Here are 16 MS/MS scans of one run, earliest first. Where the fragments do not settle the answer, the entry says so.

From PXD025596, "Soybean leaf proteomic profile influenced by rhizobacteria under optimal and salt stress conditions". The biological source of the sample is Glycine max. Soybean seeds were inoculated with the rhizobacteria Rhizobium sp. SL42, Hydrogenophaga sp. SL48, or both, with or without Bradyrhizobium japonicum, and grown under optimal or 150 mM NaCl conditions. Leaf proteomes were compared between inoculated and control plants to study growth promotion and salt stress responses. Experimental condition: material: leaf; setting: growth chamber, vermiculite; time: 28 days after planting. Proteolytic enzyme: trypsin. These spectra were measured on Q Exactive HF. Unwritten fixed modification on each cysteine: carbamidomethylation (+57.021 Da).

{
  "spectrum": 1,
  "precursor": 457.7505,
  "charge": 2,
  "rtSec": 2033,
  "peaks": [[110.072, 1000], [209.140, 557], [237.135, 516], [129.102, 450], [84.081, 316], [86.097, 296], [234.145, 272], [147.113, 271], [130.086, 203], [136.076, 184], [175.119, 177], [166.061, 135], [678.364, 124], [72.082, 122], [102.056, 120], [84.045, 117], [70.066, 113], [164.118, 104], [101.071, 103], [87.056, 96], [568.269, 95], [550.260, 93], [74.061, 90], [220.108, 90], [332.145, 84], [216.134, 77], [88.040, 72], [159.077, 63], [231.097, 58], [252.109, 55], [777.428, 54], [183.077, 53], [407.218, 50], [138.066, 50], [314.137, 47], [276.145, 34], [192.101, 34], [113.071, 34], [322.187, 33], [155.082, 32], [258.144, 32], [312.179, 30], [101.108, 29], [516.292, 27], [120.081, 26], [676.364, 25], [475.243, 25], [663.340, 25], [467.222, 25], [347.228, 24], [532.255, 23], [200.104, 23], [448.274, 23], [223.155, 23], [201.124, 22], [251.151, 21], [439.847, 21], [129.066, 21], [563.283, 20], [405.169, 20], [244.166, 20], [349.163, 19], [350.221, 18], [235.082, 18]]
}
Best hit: HVTETLSK (confidence 99%)
Peaks accounted for: V immonium at 72.082, T immonium at 74.061, E-H2O immonium at 84.045, K-NH3 immonium at 84.081, L/I immonium at 86.097, K immonium at 101.108, E immonium at 102.056, H immonium at 110.072, y1-H2O at 129.102, y1-NH3 at 130.086, y1 at 147.113, internal-VT at 201.124, a2 at 209.140, y2-H2O at 216.134, internal-TE at 231.097, y2 at 234.145, b2 at 237.135, internal-TET at 332.145, y3 at 347.228, y4 at 448.274, b4 at 467.222, b5-H2O at 550.260, b5 at 568.269, b6-H2O at 663.340, y6 at 678.364, y7 at 777.428

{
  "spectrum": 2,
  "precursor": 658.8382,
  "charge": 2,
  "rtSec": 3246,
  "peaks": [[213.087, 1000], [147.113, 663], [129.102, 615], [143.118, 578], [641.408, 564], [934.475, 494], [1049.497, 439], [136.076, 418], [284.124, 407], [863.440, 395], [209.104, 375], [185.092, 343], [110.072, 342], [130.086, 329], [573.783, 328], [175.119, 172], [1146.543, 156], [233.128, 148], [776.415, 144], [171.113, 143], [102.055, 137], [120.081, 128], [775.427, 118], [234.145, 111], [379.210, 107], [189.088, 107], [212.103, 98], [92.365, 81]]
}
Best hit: AVPDASSTQEAIK (confidence 99%)
Peaks accounted for: E immonium at 102.055, y1-H2O at 129.102, y1-NH3 at 130.086, a2 at 143.118, y1 at 147.113, b2 at 171.113, internal-PD-CO at 185.092, internal-ST at 189.088, internal-PD at 213.087, internal-PDA at 284.124, y11(2+) at 573.783, y7 at 776.415, y8 at 863.440, y9 at 934.475, y10 at 1049.497, y11 at 1146.543

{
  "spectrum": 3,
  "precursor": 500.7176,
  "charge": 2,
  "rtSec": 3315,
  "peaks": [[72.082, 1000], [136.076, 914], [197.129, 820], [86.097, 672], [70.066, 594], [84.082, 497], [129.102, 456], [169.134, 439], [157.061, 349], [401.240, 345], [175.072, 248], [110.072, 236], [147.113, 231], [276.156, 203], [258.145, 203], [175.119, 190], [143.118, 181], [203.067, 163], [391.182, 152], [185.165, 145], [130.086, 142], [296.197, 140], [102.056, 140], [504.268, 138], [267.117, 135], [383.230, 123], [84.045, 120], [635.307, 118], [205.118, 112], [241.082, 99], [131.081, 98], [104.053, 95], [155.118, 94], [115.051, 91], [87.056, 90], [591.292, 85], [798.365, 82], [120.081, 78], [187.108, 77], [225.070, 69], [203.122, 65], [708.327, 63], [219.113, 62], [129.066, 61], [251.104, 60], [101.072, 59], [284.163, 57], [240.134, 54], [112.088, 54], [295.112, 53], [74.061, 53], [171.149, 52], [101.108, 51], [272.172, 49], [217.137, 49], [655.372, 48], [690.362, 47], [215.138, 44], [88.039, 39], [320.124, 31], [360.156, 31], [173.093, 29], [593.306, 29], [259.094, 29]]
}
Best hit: SDYMIDEK (confidence 70%) / SDYMLDEK (confidence 30%)
Peaks accounted for (best match): E-H2O immonium at 84.045, K-NH3 immonium at 84.082, L/I immonium at 86.097, D immonium at 88.039, K immonium at 101.108, E immonium at 102.056, M immonium at 104.053, y1-H2O at 129.102, y1-NH3 at 130.086, Y immonium at 136.076, y1 at 147.113, a2 at 175.072, b2 at 203.067, y2-H2O at 258.145, y2 at 276.156, y3 at 391.182, y4 at 504.268, y5 at 635.307, y6 at 798.365

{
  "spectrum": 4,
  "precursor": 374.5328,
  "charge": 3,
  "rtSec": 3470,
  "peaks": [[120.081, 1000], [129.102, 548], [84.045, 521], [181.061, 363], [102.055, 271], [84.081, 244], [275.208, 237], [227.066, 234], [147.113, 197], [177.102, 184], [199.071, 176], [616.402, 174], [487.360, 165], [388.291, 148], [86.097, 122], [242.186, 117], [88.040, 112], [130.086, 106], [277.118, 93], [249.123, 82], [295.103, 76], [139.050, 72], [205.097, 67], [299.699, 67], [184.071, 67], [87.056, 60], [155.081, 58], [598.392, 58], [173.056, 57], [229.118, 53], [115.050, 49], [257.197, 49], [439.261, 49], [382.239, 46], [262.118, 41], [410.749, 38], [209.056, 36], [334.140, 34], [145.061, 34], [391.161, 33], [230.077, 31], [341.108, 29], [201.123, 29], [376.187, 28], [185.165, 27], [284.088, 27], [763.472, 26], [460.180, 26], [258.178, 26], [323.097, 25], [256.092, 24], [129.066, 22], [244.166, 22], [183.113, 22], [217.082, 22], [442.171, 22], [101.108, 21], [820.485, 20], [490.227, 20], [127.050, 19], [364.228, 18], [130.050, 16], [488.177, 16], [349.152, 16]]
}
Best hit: EDGGFEVIKK (confidence 99%)
Peaks accounted for: E-H2O immonium at 84.045, K-NH3 immonium at 84.081, L/I immonium at 86.097, internal-GG-CO at 87.056, D immonium at 88.040, K immonium at 101.108, a1 at 102.055, internal-GG at 115.050, F immonium at 120.081, y1-H2O at 129.102, y1-NH3 at 130.086, internal-DG-CO at 145.061, y1 at 147.113, internal-DG at 173.056, internal-GF-CO at 177.102, internal-EV-CO at 201.123, internal-GF at 205.097, a2 at 217.082, b2-H2O at 227.066, internal-EV at 229.118, internal-DGG at 230.077, internal-IK at 242.186, internal-FE-CO at 249.123, y2-H2O at 257.197, y2-NH3 at 258.178, internal-GGF at 262.118, y2 at 275.208, internal-FE at 277.118, b3-H2O at 284.088, y5-H2O(2+) at 299.699, internal-GFE at 334.140, b4-H2O at 341.108, internal-FEV at 376.187, y6(2+) at 382.239, y3 at 388.291, internal-GGFE at 391.161, y7(2+) at 410.749, y8(2+) at 439.261, y4 at 487.360, b5-H2O at 488.177, y5-H2O at 598.392, y5 at 616.402, y6 at 763.472, y7 at 820.485

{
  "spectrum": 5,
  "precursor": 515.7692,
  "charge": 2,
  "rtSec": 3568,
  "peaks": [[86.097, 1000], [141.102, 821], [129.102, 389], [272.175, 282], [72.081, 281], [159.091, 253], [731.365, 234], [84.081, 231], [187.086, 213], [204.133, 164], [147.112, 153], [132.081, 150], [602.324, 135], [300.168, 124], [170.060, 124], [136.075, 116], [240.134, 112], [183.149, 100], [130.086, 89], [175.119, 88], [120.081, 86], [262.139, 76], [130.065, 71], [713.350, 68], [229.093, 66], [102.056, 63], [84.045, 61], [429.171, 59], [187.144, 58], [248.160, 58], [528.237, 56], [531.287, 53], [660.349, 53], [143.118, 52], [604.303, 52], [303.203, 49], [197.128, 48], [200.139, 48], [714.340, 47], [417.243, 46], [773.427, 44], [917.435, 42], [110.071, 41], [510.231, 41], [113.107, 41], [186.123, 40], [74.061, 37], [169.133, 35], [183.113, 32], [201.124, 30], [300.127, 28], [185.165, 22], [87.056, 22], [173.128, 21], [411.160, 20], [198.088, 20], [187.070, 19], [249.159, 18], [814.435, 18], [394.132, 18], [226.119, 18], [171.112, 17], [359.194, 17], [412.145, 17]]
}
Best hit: LWEANNVGK (confidence 99%)
Peaks accounted for: V immonium at 72.081, E-H2O immonium at 84.045, K-NH3 immonium at 84.081, L/I immonium at 86.097, N immonium at 87.056, E immonium at 102.056, y1-H2O at 129.102, y1-NH3 at 130.086, y1 at 147.112, W immonium at 159.091, y2-H2O at 186.123, y2 at 204.133, internal-NN at 229.093, a2 at 272.175, internal-ANN at 300.127, b2 at 300.168, y3 at 303.203, y4 at 417.243, internal-EANN at 429.171, y5 at 531.287, y6 at 602.324, y7-H2O at 713.350, y7-NH3 at 714.340, y7 at 731.365

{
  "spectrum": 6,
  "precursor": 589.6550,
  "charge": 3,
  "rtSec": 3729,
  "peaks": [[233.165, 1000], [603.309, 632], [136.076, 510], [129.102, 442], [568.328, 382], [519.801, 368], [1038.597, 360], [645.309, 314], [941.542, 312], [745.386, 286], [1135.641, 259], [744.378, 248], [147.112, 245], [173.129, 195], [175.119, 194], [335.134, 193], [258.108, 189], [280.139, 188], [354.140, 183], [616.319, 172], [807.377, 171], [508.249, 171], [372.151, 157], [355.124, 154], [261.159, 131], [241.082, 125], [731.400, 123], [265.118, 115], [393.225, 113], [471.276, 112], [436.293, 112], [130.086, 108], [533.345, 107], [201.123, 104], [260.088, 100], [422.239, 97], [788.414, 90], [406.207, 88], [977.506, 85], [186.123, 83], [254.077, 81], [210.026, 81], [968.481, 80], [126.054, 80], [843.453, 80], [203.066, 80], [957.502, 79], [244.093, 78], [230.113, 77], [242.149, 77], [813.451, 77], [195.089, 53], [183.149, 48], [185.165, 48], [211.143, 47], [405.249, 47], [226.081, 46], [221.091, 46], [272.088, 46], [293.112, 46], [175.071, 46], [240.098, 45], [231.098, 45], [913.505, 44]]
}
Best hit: FIQENPPPLKPSQGSK (confidence 90%)
Peaks accounted for: y1-H2O at 129.102, y1-NH3 at 130.086, y1 at 147.112, internal-PL-CO at 183.149, internal-PL at 211.143, internal-EN-H2O at 226.081, internal-QE-CO at 230.113, a2 at 233.165, internal-QE-H2O at 240.098, internal-IQ at 242.149, internal-EN at 244.093, internal-QE at 258.108, b2 at 261.159, internal-QEN-H2O at 354.140, internal-QEN at 372.151, internal-PPPL at 405.249, internal-NPPP at 406.207, internal-PPLK at 436.293, y9(2+) at 471.276, y10(2+) at 519.801, internal-PPPLK at 533.345, y11(2+) at 568.328, y6 at 603.309, y7 at 731.400, y14-NH3(2+) at 745.386, y9 at 941.542, y10 at 1038.597, y11 at 1135.641

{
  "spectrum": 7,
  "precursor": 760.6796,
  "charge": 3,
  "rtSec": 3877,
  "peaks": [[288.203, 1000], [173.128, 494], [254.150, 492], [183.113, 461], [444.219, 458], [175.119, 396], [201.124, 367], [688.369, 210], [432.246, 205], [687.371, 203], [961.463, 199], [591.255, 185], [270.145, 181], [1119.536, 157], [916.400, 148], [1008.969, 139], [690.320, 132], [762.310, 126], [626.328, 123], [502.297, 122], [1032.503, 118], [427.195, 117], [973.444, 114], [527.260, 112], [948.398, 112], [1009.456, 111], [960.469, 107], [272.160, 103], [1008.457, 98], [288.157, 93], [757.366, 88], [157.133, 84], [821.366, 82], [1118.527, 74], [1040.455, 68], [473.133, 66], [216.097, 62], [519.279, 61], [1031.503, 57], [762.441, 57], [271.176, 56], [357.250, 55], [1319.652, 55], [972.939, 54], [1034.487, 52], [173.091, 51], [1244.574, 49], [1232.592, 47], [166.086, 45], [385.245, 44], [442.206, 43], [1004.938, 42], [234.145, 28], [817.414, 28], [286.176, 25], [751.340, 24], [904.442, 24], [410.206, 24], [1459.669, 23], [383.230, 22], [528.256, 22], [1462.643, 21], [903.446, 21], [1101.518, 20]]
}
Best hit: VTAITNDRDEESQMVM[+15.9949]PGDR (confidence 90%)
Peaks accounted for: internal-TA at 173.091, a2 at 173.128, y1 at 175.119, b2-H2O at 183.113, b2 at 201.124, internal-TN at 216.097, b3-H2O at 254.150, b3 at 272.160, internal-TAI at 286.176, a4 at 357.250, b4 at 385.245, y4-NH3 at 427.195, y4 at 444.219, y5-CH4SO at 527.260, y5 at 591.255, y6-CH4SO at 626.328, y6 at 690.320, y7-CH4SO at 757.366, y7 at 821.366, y16-CH4SO(2+) at 916.400, y16(2+) at 948.398, y17-CH4SO(2+) at 972.939, y17-CH4SO(2+) 13C at 973.444, y17(2+) at 1004.938, y18-CH4SO(2+) at 1008.457, y18(2+) at 1040.455, b11 at 1244.574, b13 at 1459.669
Probable co-eluting peptide: SLSLSAGSEPASPTSK, charge 2, m/z 759.88; its peaks: y2 at 234.145, b3 at 288.157, y4 at 432.246, y5 at 519.279, y7 at 687.371, y9 at 903.446, y10 at 960.469, y11 at 1031.503, y12 at 1118.527

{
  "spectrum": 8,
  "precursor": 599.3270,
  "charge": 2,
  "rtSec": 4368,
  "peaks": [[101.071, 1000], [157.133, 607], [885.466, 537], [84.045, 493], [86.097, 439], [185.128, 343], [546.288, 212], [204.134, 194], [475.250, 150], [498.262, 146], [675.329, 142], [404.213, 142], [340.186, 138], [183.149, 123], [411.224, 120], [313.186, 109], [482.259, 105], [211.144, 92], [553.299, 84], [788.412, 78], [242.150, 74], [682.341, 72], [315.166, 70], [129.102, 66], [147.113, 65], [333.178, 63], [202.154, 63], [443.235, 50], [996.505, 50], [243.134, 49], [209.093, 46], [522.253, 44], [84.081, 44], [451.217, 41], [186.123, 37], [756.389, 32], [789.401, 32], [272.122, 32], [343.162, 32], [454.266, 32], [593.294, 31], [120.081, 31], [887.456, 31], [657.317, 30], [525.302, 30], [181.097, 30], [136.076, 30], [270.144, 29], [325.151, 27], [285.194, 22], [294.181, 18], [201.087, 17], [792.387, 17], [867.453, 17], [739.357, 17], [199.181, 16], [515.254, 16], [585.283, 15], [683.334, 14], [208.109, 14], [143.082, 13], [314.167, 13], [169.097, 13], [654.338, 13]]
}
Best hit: ALQPLEAAAEGK (confidence 99%)
Peaks accounted for: E-H2O immonium at 84.045, K-NH3 immonium at 84.081, L/I immonium at 86.097, Q immonium at 101.071, y1-H2O at 129.102, internal-AA at 143.082, y1 at 147.113, a2 at 157.133, internal-PL-CO at 183.149, b2 at 185.128, y2-H2O at 186.123, internal-EA at 201.087, y2 at 204.134, internal-PL at 211.144, internal-LQ at 242.150, internal-LE at 243.134, internal-EAA at 272.122, a3 at 285.194, b3 at 313.186, y3-H2O at 315.166, y3 at 333.178, internal-PLE at 340.186, internal-EAAA at 343.162, y4 at 404.213, internal-PLEA at 411.224, y9(2+) at 443.235, y5 at 475.250, internal-PLEAA at 482.259, y10-H2O(2+) at 498.262, y6 at 546.288, internal-PLEAAA at 553.299, y7-H2O at 657.317, y7 at 675.329, y8 at 788.412, y9-H2O at 867.453, y9 at 885.466, y10-NH3 at 996.505

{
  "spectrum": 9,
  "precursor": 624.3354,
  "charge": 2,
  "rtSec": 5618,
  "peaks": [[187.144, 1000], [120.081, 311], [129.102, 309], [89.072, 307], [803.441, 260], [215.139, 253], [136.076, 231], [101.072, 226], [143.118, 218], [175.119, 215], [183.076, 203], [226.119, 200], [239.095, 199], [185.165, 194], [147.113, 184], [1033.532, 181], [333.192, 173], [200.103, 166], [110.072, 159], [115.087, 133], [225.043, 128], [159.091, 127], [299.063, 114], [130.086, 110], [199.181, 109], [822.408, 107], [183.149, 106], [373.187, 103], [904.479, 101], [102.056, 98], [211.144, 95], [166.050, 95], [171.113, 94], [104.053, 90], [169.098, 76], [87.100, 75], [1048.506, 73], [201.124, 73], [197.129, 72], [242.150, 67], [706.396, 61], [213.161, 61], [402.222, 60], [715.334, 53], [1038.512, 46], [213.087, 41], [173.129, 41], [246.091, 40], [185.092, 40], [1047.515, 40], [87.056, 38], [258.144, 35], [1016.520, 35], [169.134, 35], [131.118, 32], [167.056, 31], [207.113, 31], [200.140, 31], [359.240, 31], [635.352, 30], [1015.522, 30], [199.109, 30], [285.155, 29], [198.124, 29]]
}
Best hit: TIETPAFEALR (confidence 99%)
Peaks accounted for: E immonium at 102.056, F immonium at 120.081, y1 at 175.119, a2 at 187.144, b2-H2O at 197.129, b2 at 215.139, y3 at 359.240, y7(2+) at 402.222, y5 at 635.352, y7 at 803.441, y9-H2O at 1015.522, y9-H2O 13C at 1016.520, y9 at 1033.532

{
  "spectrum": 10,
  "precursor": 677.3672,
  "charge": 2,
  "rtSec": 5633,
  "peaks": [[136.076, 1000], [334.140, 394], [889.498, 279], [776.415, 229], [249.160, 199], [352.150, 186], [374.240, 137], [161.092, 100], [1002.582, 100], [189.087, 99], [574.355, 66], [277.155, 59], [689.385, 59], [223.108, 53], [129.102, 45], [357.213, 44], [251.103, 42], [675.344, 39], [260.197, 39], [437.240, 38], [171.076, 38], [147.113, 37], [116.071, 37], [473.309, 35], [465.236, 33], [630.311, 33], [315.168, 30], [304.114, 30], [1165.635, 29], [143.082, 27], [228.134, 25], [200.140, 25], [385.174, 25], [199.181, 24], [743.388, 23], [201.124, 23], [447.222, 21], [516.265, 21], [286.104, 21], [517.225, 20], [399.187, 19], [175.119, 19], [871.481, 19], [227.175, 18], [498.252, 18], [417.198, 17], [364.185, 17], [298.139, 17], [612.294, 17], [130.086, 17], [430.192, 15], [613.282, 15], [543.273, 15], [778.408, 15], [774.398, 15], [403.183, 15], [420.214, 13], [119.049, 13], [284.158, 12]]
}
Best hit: TSYILSDTVNLK (confidence 99%)
Peaks accounted for: y1-H2O at 129.102, y1-NH3 at 130.086, Y immonium at 136.076, y1 at 147.113, a2 at 161.092, b2-H2O at 171.076, b2 at 189.087, internal-IL-CO at 199.181, internal-NL-CO at 200.140, internal-LS at 201.124, internal-SY-CO at 223.108, internal-IL at 227.175, internal-NL at 228.134, internal-YI-CO at 249.160, internal-SY at 251.103, y2 at 260.197, internal-YI at 277.155, internal-SDT-H2O at 286.104, internal-SDT at 304.114, internal-TVN at 315.168, b3-H2O at 334.140, b3 at 352.150, y3-NH3 at 357.213, internal-SYI at 364.185, y3 at 374.240, internal-SDTV at 403.183, internal-LSDT at 417.198, internal-DTVN at 430.192, a4 at 437.240, b4-H2O at 447.222, b4 at 465.236, y4 at 473.309, y5 at 574.355, y6 at 689.385, y7 at 776.415, y8-H2O at 871.481, y8 at 889.498, y9 at 1002.582

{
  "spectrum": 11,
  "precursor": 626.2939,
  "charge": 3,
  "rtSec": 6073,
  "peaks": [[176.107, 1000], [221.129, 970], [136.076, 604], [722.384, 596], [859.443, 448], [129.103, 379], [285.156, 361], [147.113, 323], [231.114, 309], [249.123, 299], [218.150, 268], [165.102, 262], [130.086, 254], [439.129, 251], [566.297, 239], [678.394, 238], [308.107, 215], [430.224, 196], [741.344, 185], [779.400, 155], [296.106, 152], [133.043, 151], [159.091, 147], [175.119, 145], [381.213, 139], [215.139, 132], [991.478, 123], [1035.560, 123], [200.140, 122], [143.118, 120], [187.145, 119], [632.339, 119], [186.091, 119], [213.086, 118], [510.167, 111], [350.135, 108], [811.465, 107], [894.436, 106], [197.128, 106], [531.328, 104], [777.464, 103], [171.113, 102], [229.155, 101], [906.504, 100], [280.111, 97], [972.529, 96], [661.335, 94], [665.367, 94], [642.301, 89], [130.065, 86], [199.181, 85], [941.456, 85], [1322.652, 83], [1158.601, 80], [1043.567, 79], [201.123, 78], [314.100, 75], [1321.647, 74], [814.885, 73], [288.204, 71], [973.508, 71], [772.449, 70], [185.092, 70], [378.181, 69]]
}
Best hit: FTFCYDALHGVGGAYAK (confidence 99%)
Peaks accounted for: y1-H2O at 129.103, y1-NH3 at 130.086, C(cam) immonium at 133.043, Y immonium at 136.076, y1 at 147.113, y2-H2O at 200.140, y2-NH3 at 201.123, y2 at 218.150, a2 at 221.129, b2-H2O at 231.114, b2 at 249.123, internal-FC-CO at 280.111, internal-VGGA at 285.156, internal-FC at 308.107, internal-YDA at 350.135, b3-H2O at 378.181, y3 at 381.213, y9(2+) at 430.224, internal-CYD at 439.129, internal-CYDA at 510.167, y6 at 566.297, y13(2+) at 661.335, y7 at 665.367, y8 at 722.384, y14(2+) at 741.344, y15(2+) at 814.885, y9 at 859.443, y10 at 972.529, y11 at 1043.567, y12 at 1158.601, y13 at 1321.647, y13 13C at 1322.652

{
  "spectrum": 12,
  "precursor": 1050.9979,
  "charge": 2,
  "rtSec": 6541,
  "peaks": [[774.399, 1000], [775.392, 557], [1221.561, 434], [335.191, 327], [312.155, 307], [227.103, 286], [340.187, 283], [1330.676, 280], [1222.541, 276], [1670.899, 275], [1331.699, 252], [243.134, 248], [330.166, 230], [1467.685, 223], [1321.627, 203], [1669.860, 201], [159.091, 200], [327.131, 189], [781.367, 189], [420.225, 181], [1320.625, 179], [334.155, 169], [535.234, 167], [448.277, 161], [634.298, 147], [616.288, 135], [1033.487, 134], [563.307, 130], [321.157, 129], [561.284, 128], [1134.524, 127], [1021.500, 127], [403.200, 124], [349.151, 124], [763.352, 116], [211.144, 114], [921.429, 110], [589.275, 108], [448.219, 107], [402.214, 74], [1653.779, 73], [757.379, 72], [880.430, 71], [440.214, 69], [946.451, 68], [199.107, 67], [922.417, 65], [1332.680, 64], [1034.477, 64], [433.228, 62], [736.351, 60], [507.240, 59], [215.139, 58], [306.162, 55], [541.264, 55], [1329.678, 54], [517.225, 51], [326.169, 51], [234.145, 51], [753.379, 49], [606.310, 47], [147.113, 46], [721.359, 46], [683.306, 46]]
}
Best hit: VGSGFWFVSTSGDPNDITSK (confidence 99%)
Peaks accounted for: y1 at 147.113, W immonium at 159.091, y2 at 234.145, internal-DIT-H2O at 312.155, internal-DPN at 327.131, internal-DIT at 330.166, y3 at 335.191, internal-GSGF at 349.151, a5 at 420.225, internal-PNDI at 440.214, b5 at 448.219, y4 at 448.277, internal-PNDIT at 541.264, y5 at 563.307, b6-H2O at 616.288, b6 at 634.298, y7-NH3 at 757.379, b7-H2O at 763.352, y7 at 774.399, b7 at 781.367, b8 at 880.430, y9 at 946.451, y10 at 1033.487, y11 at 1134.524, y12 at 1221.561, y13 at 1320.625, y13 13C at 1321.627, y14 at 1467.685, y15 at 1653.779

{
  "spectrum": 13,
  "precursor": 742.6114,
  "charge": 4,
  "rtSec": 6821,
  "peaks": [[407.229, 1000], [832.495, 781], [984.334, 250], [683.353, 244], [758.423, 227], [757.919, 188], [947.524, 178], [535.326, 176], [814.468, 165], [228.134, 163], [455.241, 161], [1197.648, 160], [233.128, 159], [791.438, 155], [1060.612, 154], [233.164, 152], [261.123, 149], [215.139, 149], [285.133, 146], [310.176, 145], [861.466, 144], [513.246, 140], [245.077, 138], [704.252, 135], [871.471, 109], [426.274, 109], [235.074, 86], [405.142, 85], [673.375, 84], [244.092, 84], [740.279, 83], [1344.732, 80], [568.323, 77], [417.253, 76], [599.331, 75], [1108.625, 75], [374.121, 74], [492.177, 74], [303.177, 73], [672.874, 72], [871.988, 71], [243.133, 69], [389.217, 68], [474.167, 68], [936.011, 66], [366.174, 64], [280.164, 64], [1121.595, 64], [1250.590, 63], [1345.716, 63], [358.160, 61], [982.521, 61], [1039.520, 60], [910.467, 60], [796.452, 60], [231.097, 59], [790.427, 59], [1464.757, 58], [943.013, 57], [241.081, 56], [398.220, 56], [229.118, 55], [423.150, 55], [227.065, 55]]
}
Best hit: STM[+15.9949]SSTEEDLENIGIFHIDPSLKPYK (confidence 99%)
Peaks accounted for: internal-LE-CO at 215.139, internal-ED-H2O at 227.065, internal-NI at 228.134, internal-DL at 229.118, internal-TE at 231.097, internal-PY-CO at 233.128, internal-M[+15.9949]S at 235.074, internal-LE at 243.133, internal-EN at 244.092, internal-ED at 245.077, internal-PY at 261.123, internal-FH at 285.133, y2 at 310.176, internal-EDL at 358.160, internal-EED at 374.121, y3-H2O at 389.217, internal-IFH at 398.220, b4-H2O at 405.142, y3 at 407.229, b4 at 423.150, internal-PSLK at 426.274, internal-GIFH at 455.241, b5-H2O at 492.177, internal-FHID at 513.246, y4 at 535.326, y10(2+) at 599.331, y11(2+) at 672.874, y11(2+) 13C at 673.375, b7 at 740.279, y13(2+) at 757.919, y13(2+) 13C at 758.423, y14(2+) at 814.468, y7 at 832.495, y15(2+) at 871.471, y16(2+) at 936.011, y8 at 947.524, b9 at 984.334, y9 at 1060.612, y10 at 1197.648, y11 at 1344.732

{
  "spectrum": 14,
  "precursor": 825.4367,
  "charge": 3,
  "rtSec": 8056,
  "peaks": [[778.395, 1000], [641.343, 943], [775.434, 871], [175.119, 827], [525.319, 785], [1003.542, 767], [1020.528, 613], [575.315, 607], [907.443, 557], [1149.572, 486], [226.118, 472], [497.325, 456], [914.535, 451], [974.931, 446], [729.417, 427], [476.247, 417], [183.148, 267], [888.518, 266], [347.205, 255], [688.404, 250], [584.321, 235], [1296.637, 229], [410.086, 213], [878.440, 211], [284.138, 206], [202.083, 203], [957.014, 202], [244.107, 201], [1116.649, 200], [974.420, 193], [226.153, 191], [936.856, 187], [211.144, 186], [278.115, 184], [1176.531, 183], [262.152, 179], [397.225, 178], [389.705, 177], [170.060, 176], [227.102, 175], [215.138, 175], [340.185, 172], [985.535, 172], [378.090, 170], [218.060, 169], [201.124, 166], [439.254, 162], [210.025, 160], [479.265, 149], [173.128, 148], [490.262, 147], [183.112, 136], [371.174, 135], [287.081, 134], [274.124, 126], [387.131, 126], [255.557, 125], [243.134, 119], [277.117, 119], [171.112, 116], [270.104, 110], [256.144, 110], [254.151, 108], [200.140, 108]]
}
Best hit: YNSPVWISNSPILDISLVEATR (confidence 90%)
Peaks accounted for: y1 at 175.119, b2 at 278.115, y3 at 347.205, internal-PILD at 439.254, y4 at 476.247, y5 at 575.315, y6 at 688.404, y7 at 775.434, y8 at 888.518, y9-H2O at 985.535, y9 at 1003.542

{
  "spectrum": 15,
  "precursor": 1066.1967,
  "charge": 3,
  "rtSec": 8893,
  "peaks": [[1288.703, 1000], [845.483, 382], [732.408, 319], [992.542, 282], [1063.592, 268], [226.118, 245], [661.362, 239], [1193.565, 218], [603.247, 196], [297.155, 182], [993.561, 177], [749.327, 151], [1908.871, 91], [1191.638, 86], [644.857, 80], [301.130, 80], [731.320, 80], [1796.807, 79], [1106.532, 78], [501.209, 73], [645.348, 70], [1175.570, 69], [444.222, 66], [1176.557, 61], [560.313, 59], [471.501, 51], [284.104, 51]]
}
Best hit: YHAEFTPLFSPENFDLPQAFLATAQSVR (confidence 90%)
Peaks accounted for: internal-PQ at 226.118, internal-PQA at 297.155, b2 at 301.130, internal-PQAF at 444.222, b4 at 501.209, y5 at 560.313, y12(2+) at 644.857, y6 at 661.362, b6-H2O at 731.320, y7 at 732.408, b6 at 749.327, y8 at 845.483, y9 at 992.542, y10 at 1063.592, b9 at 1106.532, b10-H2O at 1175.570, b20(2+) at 1176.557, y11 at 1191.638, b10 at 1193.565, y12 at 1288.703, b16 at 1908.871

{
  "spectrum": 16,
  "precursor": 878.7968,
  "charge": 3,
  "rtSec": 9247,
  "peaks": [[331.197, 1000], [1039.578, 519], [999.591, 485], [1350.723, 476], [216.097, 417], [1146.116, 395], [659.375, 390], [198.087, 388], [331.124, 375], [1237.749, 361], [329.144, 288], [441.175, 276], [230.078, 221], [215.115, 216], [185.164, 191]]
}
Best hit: AGSQDVNDVLTAIDHVINLGLASPSK (confidence 60%)
Peaks accounted for: b3-H2O at 198.087, b3 at 216.097, internal-ND at 230.078, internal-DVN at 329.144, internal-SQD at 331.124, y3 at 331.197, b5-H2O at 441.175, y7 at 659.375, y10 at 999.591, y22(2+) at 1146.116, y13 at 1350.723